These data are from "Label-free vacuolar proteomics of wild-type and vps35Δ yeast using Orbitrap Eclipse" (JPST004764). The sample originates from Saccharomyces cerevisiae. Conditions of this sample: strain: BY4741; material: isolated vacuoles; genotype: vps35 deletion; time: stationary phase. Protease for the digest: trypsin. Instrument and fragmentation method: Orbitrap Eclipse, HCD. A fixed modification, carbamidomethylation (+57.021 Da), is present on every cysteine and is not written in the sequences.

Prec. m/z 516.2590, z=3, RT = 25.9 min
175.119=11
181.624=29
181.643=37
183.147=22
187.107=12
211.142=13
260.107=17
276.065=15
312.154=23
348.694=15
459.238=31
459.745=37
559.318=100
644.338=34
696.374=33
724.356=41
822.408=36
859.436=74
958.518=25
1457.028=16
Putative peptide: VCDTLVYHPSVTR (99%)
Mass error: -3.7 ppm
Bond coverage: 7 of 12
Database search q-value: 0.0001
Protein: Peroxisomal membrane protein PMP27 (PEX11, Q12462)
Species: Saccharomyces cerevisiae
Fragment matches:
175.119,y1
187.107,internal-SV
260.107,b2
276.065,internal-CD
348.694,y6^2+
559.318,y5
644.338,y11^2+
696.374,y6
724.356,y12^2+
859.436,y7
958.518,y8